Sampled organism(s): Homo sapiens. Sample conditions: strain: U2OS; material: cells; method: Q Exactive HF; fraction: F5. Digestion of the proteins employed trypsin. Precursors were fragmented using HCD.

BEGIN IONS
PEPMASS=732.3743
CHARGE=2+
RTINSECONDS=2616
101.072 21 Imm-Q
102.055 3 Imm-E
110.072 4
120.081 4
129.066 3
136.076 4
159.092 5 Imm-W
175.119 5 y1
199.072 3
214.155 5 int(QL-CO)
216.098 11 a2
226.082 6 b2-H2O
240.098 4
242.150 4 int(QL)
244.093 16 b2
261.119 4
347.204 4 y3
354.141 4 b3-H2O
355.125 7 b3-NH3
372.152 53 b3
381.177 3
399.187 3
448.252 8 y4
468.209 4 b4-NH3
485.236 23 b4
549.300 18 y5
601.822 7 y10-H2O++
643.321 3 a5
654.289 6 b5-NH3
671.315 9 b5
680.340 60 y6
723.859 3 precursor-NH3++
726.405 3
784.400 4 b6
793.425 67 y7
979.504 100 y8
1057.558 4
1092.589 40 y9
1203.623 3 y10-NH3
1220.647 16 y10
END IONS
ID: NEQLWIMTTATR (prob. 0.99)
Mods: none
Calculated mass: 1462.7238 Da
Error: +7.0 ppm
Share of listed intensity explained: 93%
Bonds covered: 9 of 11
Precursor neutral mass: 1462.734 Da